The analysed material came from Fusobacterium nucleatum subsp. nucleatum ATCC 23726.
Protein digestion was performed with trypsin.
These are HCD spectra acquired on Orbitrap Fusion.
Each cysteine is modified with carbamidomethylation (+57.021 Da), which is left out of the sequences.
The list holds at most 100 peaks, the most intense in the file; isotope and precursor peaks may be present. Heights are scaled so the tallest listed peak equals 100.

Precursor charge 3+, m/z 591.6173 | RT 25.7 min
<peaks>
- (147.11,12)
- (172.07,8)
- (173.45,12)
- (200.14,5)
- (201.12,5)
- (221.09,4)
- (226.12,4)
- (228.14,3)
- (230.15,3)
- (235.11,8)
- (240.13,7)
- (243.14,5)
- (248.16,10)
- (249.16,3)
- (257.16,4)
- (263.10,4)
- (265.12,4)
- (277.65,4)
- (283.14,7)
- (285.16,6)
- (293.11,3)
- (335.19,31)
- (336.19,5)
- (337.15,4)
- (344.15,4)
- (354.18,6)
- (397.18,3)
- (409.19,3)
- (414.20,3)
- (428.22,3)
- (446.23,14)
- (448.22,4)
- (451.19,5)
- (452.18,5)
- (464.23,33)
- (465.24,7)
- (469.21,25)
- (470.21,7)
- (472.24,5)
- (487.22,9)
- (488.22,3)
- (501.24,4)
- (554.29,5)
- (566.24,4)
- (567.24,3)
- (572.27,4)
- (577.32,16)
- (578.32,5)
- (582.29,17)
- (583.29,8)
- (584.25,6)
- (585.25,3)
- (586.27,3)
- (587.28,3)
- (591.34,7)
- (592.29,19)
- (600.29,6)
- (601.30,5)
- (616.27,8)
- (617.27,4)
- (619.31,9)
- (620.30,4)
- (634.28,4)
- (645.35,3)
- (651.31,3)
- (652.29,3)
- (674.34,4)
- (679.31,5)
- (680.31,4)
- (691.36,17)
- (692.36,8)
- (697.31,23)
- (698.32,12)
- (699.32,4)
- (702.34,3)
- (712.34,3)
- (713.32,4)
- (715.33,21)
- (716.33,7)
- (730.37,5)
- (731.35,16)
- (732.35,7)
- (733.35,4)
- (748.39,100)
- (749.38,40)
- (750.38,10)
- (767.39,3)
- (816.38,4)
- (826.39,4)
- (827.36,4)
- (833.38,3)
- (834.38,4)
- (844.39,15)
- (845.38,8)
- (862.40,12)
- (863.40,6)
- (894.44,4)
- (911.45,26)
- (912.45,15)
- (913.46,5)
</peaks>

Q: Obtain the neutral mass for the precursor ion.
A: 1771.830 Da, where the mass equals 3 times (m/z − 1.00728).

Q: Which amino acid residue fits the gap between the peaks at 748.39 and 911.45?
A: The gap is 163.06, which matches tyrosine (Y), residue mass 163.06.

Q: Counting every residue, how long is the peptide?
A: 15 residues in total.

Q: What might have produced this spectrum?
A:
1. ENKDIDFYGNIESTK | 99%

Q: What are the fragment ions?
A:
147.11  y1
172.07  internal GN
200.14  internal NI-28
221.09  internal YG
228.14  internal NI
230.15  y2-18
235.11  b4-18(2+)
248.16  y2
263.10  internal DF
285.16  internal GNI
335.19  y3
336.19  y3 M+1
354.18  b3-18
414.20  internal GNIE
446.23  y4-18
464.23  y4
465.24  y4 M+1
469.21  b4-18
470.21  b4-18 M+1
472.24  internal KDID
487.22  b4
488.22  b4 M+1
577.32  y5
578.32  y5 M+1
582.29  b5-18
583.29  b5-18 M+1
587.28  y10(2+)
600.29  b5
601.30  b5 M+1
674.34  y6-17
691.36  y6
692.36  y6 M+1
697.31  b6-18
698.32  b6-18 M+1
699.32  b6-18 M+2
715.33  b6
716.33  b6 M+1
730.37  y7-18
731.35  y7-17
732.35  y7-17 M+1
733.35  y7-17 M+2
748.39  y7
749.38  y7 M+1
750.38  y7 M+2
844.39  b7-18
845.38  b7-18 M+1
862.40  b7
863.40  b7 M+1
911.45  y8
912.45  y8 M+1
913.46  y8 M+2

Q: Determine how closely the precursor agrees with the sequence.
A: Error in ppm: +2.0 (calculated m/z 591.6161).

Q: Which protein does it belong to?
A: Phosphate acyltransferase (plsX, Q8RGX8), residues 201 to 215.